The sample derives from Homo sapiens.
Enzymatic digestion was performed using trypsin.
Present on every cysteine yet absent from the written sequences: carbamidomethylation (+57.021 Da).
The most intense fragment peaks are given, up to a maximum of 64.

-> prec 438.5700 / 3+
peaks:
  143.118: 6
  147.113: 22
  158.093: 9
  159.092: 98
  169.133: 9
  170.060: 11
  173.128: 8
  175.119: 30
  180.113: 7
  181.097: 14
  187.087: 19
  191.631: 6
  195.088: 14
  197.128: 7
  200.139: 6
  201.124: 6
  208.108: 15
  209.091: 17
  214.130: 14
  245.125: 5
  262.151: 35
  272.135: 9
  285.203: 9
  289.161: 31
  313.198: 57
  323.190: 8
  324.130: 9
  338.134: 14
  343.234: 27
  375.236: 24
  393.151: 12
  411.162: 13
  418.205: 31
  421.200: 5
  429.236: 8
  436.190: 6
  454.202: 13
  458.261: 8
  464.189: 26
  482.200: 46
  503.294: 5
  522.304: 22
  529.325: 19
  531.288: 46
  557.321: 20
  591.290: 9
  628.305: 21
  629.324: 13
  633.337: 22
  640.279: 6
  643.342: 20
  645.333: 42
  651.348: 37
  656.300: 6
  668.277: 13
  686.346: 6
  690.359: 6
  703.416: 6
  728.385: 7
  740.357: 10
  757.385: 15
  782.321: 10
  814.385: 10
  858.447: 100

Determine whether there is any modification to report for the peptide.
None.

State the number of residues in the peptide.
12 residues in total.

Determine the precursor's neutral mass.
Subtract 1.00728 from the m/z and multiply the result by 3: 1312.688 Da.

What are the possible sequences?
GRVPFNGQDPVK
Est. probability: 99%

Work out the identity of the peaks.
147.113 → y1
214.130 → b2
285.203 → a3
313.198 → b3
343.234 → y3
458.261 → y4
529.325 → a5
557.321 → b5
643.342 → y6
728.385 → b7
740.357 → y7-NH3
757.385 → y7
Probably mixed in: HGESAWNLENR (3+), giving y1 175.119, b2 195.088, y2 289.161, b3 324.130, b4 411.162, y3 418.205, b5 482.200, y4 531.288, y5 645.333, b6 668.277, b7 782.321